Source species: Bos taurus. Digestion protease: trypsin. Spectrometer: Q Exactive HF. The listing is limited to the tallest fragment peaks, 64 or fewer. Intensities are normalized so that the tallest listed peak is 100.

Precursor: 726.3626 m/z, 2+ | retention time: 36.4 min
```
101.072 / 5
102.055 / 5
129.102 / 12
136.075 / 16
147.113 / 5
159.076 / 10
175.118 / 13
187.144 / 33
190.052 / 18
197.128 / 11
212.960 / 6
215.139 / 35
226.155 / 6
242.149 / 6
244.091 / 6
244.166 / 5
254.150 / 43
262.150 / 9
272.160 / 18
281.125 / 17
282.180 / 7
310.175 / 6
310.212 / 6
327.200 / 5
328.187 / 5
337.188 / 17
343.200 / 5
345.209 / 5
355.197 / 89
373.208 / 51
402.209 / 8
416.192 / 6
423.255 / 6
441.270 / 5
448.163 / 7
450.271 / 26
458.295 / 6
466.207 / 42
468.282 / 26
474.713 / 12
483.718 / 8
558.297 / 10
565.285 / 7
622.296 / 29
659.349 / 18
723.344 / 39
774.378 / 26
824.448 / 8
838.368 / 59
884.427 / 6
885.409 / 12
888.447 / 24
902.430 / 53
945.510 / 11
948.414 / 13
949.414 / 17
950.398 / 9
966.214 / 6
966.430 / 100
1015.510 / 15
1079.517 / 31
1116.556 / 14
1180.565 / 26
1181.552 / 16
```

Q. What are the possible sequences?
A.
1. GTITIQDTGVGM(+15.99)SR (0.99)

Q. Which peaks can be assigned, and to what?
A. 101.072 immonium Q; 159.076 b2; 175.118 y1; 187.144 TI-CO internal; 197.128 TI-H2O internal; 215.139 TI internal; 242.149 IQ internal; 244.091 QD internal; 244.166 a3; 254.150 b3-H2O; 262.150 y2; 272.160 b3; 343.200 TIQ internal; 355.197 b4-H2O; 373.208 b4; 402.209 y4-CH4SO; 466.207 y4; 468.282 b5-H2O; 474.713 y9-H2O^2; 483.718 y9^2; 558.297 y6-CH4SO; 622.296 y6; 659.349 y7-CH4SO; 723.344 y7; 774.378 y8-CH4SO; 838.368 y8; 902.430 y9-CH4SO; 948.414 y9-H2O; 966.430 y9; 1015.510 y10-CH4SO; 1079.517 y10; 1116.556 y11-CH4SO; 1180.565 y11

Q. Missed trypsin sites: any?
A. No site was missed.

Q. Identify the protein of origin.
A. Heat shock protein 75 kDa, mitochondrial (TRAP1, Q2TBI4), residues 151 to 164.

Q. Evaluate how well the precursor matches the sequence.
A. Calculated m/z 726.3616 implies an error of +1.4 ppm.